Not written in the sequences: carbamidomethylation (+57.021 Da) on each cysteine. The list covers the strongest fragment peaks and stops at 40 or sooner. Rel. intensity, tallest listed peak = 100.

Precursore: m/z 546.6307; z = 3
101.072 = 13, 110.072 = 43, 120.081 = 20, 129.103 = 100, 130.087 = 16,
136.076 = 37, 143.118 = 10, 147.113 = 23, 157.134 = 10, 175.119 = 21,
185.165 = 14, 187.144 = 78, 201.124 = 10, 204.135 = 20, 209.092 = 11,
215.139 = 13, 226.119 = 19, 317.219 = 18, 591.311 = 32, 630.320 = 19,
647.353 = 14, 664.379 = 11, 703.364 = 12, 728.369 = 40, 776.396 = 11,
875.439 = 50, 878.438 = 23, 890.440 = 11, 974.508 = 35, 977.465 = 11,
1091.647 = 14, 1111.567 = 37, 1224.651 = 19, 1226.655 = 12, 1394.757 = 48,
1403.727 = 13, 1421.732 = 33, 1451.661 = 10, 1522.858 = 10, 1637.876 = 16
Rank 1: DKGILHVFHSEVTR, high
Elemental formula: C73H116N22O21
Monoisotopic mass: 1636.8685 Da
Mass error: +1.1 ppm
Matched intensity: 44%
Bonds covered: 9 of 13
Source protein: non-specific serine/threonine protein kinase (Tb09.160.4770, Q38ES8)
Position in protein: 80-93
Protein's organism: Trypanosoma brucei
Precursor neutral mass: 1636.870 Da
Order not fixed by the main ion series: G3-I4, S10-T13
Matched peaks:
110.072	H immonium
120.081	F immonium
175.119	y1
201.124	int. VT
226.119	b2-H2O
591.311	y5
647.353	b6-NH3
664.379	b6
728.369	y6
875.439	y7
974.508	y8
1111.567	y9
1224.651	y10
1394.757	y12
1522.858	y13
1637.876	precursor

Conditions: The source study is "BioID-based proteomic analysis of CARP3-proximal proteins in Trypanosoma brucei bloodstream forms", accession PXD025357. The origin of the sample is Trypanosoma brucei. Sample conditions: material: cells; time: bloodstream form. Protease for the digest: trypsin. Spectra were acquired on Q Exactive. The peak lists were processed by MaxQuant, which moves fragments of known charge to their 1+ m/z.